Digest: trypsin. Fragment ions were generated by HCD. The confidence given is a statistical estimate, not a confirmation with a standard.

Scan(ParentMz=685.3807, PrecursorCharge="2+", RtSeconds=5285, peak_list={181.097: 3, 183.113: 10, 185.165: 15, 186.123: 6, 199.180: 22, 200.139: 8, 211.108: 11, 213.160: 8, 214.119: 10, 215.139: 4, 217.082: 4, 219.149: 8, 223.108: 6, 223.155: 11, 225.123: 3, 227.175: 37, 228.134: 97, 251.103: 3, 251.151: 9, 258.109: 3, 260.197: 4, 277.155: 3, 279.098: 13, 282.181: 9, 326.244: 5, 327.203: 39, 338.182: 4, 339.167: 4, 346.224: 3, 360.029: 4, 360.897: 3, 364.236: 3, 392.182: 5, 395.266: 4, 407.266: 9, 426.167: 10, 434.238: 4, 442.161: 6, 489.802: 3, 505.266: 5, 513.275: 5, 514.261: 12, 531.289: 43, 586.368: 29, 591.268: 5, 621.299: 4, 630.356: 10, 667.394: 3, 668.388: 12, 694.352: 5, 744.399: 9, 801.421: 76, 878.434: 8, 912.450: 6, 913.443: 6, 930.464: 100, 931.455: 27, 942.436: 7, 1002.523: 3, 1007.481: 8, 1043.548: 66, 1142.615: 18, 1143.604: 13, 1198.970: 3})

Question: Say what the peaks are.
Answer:
  185.165 int. VI-CO
  186.123 int. NV-CO
  200.139 a2
  211.108 b2-NH3
  213.160 int. VI
  214.119 int. NV
  228.134 b2
  327.203 b3
  434.238 y4
  513.275 y5-H2O
  514.261 y5-NH3
  531.289 y5
  630.356 y6
  744.399 y7
  801.421 y8
  912.450 y9-H2O
  913.443 y9-NH3
  930.464 y9
  1043.548 y10
  1142.615 y11

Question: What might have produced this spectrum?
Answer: LNVIEGNVPSATR - highly likely